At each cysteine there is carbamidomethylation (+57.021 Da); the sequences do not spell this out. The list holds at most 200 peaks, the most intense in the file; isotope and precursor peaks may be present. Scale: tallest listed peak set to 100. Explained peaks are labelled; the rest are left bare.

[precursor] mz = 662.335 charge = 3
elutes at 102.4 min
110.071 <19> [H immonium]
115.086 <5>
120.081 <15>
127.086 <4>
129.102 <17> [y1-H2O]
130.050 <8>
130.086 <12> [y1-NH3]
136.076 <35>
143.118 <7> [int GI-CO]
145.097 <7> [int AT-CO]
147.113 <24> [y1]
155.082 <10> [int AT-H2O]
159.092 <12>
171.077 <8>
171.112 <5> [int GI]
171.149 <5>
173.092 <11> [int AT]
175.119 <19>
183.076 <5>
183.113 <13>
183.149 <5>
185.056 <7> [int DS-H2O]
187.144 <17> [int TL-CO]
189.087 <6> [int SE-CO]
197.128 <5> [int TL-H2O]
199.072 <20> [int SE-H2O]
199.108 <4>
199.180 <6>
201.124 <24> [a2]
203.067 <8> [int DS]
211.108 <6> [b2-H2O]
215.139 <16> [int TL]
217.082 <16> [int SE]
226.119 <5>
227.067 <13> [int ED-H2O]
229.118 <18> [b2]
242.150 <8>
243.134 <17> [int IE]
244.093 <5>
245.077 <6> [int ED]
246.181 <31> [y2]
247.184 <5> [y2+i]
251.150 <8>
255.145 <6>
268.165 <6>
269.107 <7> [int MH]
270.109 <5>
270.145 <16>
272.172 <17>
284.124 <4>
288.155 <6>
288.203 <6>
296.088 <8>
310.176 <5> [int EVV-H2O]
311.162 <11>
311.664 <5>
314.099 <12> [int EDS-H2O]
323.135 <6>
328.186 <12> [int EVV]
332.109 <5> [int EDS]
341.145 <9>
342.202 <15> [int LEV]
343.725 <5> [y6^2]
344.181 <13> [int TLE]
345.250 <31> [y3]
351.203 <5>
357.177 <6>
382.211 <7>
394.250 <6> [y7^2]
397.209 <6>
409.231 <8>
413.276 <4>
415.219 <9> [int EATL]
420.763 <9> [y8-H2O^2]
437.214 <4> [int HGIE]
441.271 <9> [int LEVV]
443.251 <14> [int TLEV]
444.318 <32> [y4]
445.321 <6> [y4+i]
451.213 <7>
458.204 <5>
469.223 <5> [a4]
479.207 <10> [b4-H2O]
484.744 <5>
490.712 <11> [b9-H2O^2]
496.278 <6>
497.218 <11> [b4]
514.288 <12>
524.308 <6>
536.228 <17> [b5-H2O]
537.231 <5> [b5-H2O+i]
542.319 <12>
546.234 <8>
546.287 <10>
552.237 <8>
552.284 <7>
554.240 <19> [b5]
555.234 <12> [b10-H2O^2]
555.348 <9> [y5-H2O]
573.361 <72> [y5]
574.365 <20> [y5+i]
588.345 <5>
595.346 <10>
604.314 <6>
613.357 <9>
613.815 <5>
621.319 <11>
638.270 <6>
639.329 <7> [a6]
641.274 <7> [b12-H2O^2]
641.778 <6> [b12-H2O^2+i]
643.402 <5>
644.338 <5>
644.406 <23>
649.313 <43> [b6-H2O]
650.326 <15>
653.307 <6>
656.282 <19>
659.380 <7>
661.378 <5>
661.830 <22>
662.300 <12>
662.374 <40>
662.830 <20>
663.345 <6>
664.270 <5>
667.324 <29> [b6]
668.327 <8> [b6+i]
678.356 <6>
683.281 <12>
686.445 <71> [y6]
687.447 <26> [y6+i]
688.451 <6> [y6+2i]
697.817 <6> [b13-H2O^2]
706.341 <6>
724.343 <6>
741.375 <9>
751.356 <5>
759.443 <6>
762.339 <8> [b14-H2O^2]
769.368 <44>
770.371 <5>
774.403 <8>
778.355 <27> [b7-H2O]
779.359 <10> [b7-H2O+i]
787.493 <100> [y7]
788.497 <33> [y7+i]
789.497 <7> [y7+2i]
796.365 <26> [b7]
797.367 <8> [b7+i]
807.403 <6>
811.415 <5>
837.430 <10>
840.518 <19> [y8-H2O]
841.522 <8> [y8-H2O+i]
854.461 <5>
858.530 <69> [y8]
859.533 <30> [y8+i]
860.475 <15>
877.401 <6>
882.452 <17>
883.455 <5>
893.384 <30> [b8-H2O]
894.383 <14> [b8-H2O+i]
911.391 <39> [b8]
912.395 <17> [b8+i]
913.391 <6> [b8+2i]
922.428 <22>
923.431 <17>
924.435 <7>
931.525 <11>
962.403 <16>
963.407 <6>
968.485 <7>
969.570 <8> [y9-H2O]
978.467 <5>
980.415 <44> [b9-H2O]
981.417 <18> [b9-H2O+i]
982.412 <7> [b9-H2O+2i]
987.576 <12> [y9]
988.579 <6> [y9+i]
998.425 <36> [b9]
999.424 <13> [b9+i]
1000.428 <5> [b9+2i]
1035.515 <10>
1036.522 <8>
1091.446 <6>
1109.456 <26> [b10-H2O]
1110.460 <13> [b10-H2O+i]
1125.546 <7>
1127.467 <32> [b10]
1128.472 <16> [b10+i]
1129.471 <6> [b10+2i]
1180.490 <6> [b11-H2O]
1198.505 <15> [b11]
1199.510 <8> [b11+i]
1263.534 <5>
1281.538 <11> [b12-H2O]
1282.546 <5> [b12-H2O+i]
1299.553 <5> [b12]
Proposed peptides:
- EVMHGIEDSEATLEVVVK: 0.99
Modifications: none
Explained intensity: 64%
Bond coverage: 15 of 17
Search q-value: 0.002
Observed mass: 1983.983 Da
Peptide ends: one end was not made by the enzyme
Residues the ladder does not order: E1-V2, M3-H4

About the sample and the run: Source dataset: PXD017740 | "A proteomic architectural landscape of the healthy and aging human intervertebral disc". Taxon: Homo sapiens. Sample conditions: material: intervertebral disc; extract: 4M guanidine hydrochloride extract, tryptic peptides; fraction: high pH reversed-phase fraction 2. The proteins had been digested by trypsin. Fragmentation: HCD; instrument: Orbitrap Fusion Lumos.